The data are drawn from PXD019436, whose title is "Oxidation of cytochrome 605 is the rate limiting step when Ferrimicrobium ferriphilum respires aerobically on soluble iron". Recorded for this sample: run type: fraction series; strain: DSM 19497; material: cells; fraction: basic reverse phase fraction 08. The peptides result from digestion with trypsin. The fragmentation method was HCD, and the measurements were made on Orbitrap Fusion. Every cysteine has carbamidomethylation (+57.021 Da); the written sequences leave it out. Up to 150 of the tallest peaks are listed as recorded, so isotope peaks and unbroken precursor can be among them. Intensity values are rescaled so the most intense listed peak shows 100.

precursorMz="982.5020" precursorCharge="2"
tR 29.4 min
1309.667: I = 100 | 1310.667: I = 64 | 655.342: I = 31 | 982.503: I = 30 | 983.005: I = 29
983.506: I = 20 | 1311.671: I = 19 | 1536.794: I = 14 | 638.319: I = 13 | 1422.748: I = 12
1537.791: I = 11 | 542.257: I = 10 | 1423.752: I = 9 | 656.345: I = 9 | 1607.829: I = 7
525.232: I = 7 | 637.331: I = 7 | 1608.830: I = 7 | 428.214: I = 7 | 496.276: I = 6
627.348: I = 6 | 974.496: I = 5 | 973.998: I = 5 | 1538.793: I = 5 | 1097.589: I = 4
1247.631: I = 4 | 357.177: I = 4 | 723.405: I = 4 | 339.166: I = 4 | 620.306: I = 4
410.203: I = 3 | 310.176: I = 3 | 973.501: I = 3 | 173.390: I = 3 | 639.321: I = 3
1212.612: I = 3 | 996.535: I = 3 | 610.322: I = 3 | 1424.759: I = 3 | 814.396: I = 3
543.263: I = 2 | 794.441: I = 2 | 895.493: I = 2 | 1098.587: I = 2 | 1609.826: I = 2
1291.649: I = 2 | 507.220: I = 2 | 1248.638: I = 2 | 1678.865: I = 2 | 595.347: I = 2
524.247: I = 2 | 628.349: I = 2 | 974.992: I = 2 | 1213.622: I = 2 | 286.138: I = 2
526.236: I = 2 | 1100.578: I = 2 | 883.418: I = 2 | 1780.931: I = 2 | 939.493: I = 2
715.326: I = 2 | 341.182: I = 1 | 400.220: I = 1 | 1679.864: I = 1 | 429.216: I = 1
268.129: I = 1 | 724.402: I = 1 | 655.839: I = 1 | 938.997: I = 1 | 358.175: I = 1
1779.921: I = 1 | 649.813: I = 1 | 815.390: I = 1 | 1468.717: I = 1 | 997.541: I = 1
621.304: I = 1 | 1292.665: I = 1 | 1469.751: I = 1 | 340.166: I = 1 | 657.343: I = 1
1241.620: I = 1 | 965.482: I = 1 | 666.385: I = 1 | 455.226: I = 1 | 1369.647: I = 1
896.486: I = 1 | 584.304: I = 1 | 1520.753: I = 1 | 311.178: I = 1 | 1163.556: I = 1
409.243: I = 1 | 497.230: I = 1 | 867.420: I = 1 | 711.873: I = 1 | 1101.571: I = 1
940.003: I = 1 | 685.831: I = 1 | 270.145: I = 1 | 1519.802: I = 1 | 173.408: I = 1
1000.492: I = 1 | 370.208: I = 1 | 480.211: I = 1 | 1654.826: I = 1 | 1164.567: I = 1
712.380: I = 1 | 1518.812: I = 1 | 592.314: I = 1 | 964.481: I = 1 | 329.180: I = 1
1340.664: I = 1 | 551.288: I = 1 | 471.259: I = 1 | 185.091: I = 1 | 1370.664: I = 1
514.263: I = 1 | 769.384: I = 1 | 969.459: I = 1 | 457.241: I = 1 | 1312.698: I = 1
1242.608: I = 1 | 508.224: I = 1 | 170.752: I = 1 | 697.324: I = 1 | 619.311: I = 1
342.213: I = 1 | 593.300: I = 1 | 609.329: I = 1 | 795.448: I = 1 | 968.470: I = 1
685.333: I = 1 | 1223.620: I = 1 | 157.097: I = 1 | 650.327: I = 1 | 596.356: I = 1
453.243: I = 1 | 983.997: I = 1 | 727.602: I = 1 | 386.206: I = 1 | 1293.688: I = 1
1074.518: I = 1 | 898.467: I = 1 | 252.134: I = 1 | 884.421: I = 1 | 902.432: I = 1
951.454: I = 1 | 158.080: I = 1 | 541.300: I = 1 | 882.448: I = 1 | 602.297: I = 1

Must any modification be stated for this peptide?
None.

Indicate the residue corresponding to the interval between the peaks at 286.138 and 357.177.
Here the gap is 71.039, a match for alanine (A) with its residue mass of 71.037.

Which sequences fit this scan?
SPTAANLPDTTTAGAVSVYK
Chance of being right: 0.99
Could also be: -

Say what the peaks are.
y2: 310.176
y3: 409.243
y4: 496.276
y5: 595.347
y6: 666.385
y7: 723.405
y8: 794.441
y9: 895.493
y10: 996.535
y11: 1097.589
y12: 1212.612
y13: 1309.667
y14: 1422.748
y14²⁺: 711.873
y15: 1536.794
y16: 1607.829
y17: 1678.865
y18: 1779.921
y19²⁺: 938.997
b2: 185.091
b3: 286.138
b4: 357.177
b5: 428.214
b6: 542.257
b7: 655.342
b9: 867.420
b10: 968.470
b15: 1369.647
b16: 1468.717
b18: 1654.826
y13-H2O: 1291.649
b3-H2O: 268.129
b4-H2O: 339.166
b5-H2O: 410.203
b6-H2O: 524.247
b6-NH3: 525.232
b7-H2O: 637.331
b7-NH3: 638.319
a2: 157.097
a4: 329.180
a5: 400.220
a6: 514.263
a7: 627.348
p-H2O²⁺: 973.501
p-NH3²⁺: 973.998
p²⁺: 982.503
int PTA-H2O: 252.134
int PTA: 270.145
int PTAA: 341.182
int TAAN: 358.175
int AANL: 370.208
int PTAAN: 455.226
y2 iso1: 311.178
b4-H2O iso1: 340.166
b5 iso1: 429.216
b6-NH3 iso1: 526.236
b6 iso1: 543.263
a7 iso1: 628.349
b7-NH3 iso1: 639.321
b7 iso1: 656.345
b7 iso2: 657.343
y14²⁺ iso1: 712.380
y7 iso1: 724.402
y8 iso1: 795.448
y19²⁺ iso1: 939.493
y19²⁺ iso2: 940.003
p-NH3²⁺ iso1: 974.496
p-NH3²⁺ iso2: 974.992
p²⁺ iso1: 983.005
p²⁺ iso2: 983.506
y10 iso1: 997.541
y11 iso1: 1098.587
y12 iso1: 1213.622
y13 iso1: 1310.667
y13 iso2: 1311.671
y14 iso1: 1423.752
y14 iso2: 1424.759
y15 iso1: 1537.791
y15 iso2: 1538.793
y16 iso1: 1608.830
y16 iso2: 1609.826
y17 iso1: 1679.864
y18 iso1: 1780.931

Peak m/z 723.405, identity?
Identity of m/z 723.405: y7 - the last 7 residues (GAVSVYK), charge 1+.